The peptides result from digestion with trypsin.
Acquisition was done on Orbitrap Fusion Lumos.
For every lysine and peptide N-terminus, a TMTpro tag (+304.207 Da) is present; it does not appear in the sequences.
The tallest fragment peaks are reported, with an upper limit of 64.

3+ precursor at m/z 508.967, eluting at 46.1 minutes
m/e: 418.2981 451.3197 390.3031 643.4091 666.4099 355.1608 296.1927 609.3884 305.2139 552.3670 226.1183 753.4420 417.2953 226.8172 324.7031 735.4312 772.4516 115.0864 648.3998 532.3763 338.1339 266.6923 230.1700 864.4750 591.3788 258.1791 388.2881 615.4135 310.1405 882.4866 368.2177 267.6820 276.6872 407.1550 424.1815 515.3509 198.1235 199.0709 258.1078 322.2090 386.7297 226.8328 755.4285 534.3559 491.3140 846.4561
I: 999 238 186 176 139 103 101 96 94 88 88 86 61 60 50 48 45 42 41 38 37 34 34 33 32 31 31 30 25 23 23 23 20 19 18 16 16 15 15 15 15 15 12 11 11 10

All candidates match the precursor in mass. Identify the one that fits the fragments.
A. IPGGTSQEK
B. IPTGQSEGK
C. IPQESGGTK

C, sequence IPQESGGTK. Count the b and y ions that match: 3 for A, 3 for B and 11 for C.

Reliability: firm, 99%
Fragment matches: 198.12: int PQ-CO, 226.12: int PQ, 258.11: int QE, 267.68: y2-H2O^2, 276.69: y2^2, 296.19: y3-H2O^2, 305.21: tag ion, 324.70: y4-H2O^2, 355.16: int PQE, 368.22: y5-H2O^2, 390.30: a1, 418.30: b1, 451.32: y1, 515.35: b2, 534.36: y2-H2O, 552.37: y2, 591.38: y3-H2O, 609.39: y3, 615.41: a3, 643.41: b3, 648.40: y4-H2O, 666.41: y4, 735.43: y5-H2O, 753.44: y5, 755.43: b4-NH3, 772.45: b4, 864.48: y6-H2O, 882.49: y6